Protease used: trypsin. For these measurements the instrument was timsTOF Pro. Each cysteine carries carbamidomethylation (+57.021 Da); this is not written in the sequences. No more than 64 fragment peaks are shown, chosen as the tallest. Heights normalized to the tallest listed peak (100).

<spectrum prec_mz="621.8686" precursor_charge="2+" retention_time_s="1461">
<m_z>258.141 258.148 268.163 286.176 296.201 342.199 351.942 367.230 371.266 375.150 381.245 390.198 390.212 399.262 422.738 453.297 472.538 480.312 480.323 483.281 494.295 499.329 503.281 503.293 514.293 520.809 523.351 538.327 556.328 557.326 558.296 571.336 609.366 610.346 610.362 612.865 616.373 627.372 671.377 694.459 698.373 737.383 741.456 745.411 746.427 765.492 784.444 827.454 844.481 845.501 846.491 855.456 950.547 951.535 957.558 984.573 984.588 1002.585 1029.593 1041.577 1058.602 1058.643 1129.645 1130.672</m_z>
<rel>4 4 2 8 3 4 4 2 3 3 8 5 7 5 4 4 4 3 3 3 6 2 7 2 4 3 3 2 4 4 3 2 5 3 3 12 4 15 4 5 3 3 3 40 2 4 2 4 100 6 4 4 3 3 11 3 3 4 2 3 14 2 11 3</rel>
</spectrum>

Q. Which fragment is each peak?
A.
y2-NH3: 258.15
b3-H2O: 268.16
b3: 286.18
int. IVE: 342.20
a4: 371.27
b4-H2O: 381.25
y3: 390.20
b4: 399.26
y7²⁺: 422.74
b5-H2O: 480.32
y4: 503.28
y9-H2O²⁺: 520.81
y10-H2O²⁺: 556.33
b6-H2O: 609.37
precursor-H2O²⁺: 612.87
y5: 616.37
b6: 627.37
y6: 745.41
y7-NH3: 827.45
y7: 844.48
b9-H2O: 950.55
y8: 957.56
y9-NH3: 1041.58
y9: 1058.60
y10: 1129.65

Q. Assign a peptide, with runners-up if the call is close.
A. {"LATIVEIIDQK": "almost certain, 99%"}